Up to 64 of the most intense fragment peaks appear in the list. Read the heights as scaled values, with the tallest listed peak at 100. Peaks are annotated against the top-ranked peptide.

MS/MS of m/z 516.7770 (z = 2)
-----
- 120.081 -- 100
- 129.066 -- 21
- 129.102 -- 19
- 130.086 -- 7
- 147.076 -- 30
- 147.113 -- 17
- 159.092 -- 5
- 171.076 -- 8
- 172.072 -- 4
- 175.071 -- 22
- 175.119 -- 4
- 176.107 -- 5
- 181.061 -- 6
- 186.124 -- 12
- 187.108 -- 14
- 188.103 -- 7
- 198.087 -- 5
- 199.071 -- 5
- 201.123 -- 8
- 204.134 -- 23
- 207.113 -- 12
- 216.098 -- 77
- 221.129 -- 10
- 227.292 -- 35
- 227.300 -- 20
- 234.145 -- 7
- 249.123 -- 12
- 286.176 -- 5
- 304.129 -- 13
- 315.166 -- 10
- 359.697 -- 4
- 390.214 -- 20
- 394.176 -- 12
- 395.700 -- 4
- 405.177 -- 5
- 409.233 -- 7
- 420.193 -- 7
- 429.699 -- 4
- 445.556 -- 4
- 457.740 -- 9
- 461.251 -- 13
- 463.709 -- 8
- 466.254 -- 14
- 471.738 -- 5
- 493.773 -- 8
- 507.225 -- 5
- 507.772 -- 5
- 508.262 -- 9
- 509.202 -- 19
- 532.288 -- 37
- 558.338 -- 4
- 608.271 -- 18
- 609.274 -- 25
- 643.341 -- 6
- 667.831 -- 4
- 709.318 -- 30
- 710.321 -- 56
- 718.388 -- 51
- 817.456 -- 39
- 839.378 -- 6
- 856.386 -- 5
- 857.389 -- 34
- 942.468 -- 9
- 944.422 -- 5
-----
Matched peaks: 129.102 -> y1-H2O; 130.086 -> y1-NH3; 147.113 -> y1; 159.092 -> immonium W; 186.124 -> y2-H2O; 187.108 -> y2-NH3; 188.103 -> a2; 198.087 -> b2-H2O; 199.071 -> b2-NH3; 204.134 -> y2; 216.098 -> b2; 315.166 -> b3; 359.697 -> y6++; 390.214 -> y3; 409.233 -> y7++; 457.740 -> y8-NH3++; 461.251 -> y4; 466.254 -> y8++; 507.772 -> prec-H2O++; 508.262 -> prec-NH3++; 532.288 -> y5; 643.341 -> b6; 718.388 -> y6; 817.456 -> y7
Leading candidate: TNVK(cm)AAWGK
Estimated probability: 75%

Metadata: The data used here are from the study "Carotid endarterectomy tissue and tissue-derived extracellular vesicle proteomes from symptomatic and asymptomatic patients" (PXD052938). The sample was prepared from Homo sapiens. Cleaved with trypsin. How were the spectra acquired? On Orbitrap Exploris 480, using HCD.